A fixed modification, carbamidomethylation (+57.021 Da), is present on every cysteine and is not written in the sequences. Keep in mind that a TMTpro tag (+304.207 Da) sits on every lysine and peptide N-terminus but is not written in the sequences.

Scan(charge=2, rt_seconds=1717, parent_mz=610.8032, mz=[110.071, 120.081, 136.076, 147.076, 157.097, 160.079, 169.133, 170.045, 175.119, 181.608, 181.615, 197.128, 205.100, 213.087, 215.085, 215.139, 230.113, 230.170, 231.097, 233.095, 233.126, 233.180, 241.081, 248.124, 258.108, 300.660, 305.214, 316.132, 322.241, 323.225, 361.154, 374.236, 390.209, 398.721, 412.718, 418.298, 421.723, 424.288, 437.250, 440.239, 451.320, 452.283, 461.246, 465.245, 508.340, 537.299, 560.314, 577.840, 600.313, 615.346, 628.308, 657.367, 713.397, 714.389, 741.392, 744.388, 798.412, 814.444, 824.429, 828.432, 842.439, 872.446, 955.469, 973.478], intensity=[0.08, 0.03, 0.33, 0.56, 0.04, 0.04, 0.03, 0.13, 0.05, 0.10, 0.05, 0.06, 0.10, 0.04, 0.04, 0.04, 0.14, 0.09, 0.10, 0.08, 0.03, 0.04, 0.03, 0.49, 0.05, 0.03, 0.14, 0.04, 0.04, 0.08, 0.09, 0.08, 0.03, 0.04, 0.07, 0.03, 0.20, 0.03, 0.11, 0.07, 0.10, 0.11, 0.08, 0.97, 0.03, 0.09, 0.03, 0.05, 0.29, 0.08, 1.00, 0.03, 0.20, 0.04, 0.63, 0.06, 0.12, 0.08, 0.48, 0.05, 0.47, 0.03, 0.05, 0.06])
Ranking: {"CYLTMTQ": "secure"}
Cleavages seen: 6 of 6
From protein: Cytoplasmic dynein 1 heavy chain 1 (DYNC1H1, Q14204)
Neutral mass: 1219.592 Da
Specificity: one end was not made by the enzyme
Residues the ladder does not order: none
Matched peaks: 147.08 is y1+; 248.12 is y2+; 465.25 is b1+; 628.31 is b2+; 741.39 is b3+; 842.44 is b4+; 973.48 is b5+; 230.11 is y2-H2O+; 231.10 is y2-NH3+; 361.15 is y3-H2O+; 824.43 is b4-H2O+; 955.47 is b5-H2O+; 437.25 is a1+; 600.31 is a2+; 713.40 is a3+; 814.44 is a4+; 197.13 is int LT-H2O; 205.10 is int TM-CO; 215.09 is int TM-H2O; 215.14 is int LT; 233.10 is int TM; 136.08 is imm(Y); 305.21 is tag ion

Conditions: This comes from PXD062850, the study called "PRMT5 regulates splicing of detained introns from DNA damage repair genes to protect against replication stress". The sample was sourced from Homo sapiens. Sample conditions: material: Merkel cell carcinoma cells. Protease used: trypsin. Instrument and fragmentation method: Orbitrap Eclipse, HCD.